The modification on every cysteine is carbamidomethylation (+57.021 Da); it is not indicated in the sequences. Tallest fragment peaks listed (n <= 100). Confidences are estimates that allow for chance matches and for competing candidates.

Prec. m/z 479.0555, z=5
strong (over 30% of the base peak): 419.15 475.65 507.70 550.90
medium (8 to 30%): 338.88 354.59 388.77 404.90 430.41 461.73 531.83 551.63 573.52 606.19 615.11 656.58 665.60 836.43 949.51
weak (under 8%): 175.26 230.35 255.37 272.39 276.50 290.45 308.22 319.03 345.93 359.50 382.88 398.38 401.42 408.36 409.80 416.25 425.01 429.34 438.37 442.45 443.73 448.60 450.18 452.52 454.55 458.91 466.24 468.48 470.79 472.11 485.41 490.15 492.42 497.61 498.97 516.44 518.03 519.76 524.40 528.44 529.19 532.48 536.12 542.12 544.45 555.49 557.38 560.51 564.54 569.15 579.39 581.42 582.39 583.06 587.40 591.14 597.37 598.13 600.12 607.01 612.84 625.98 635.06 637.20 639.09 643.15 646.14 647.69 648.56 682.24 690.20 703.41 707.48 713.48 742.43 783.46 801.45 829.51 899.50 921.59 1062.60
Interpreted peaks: 175.26 is y1; 703.41 is y7; 507.70 is y10++; 550.90 is y11++; 615.11 is y12++; 665.60 is y13++; 579.39 is b5; 354.59 is b7++; 836.43 is b8; 419.15 is b8++; 949.51 is b9; 1062.60 is b10; 531.83 is b10++; 582.39 is b11++; 388.77 is b11+++; 656.58 is y13-H2O++; 573.52 is b11-H2O++; 430.41 is y4 or y8++; 606.19 is y12-H2O++ or y12-NH3++
Interpretation: ARVDHGAEIITQSPGRSSVASPR
Probability correct: 99%
Mods: none; Elemental formula: C99H167N35O34; Calculated monoisotopic mass: 2390.2415 Da; Backbone bonds with an ion: 10 of 22; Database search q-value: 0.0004; Source protein: Microtubule-associated protein (MAP2, A0A6J0SJ26); Protein's organism: Pogona vitticeps; Measured neutral mass: 2390.241 Da

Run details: The sample was sourced from Pogona vitticeps. The proteins were cleaved with trypsin. Spectra from Orbitrap Fusion Lumos. Low-resolution MS/MS; allow 0.5 m/z on fragment masses.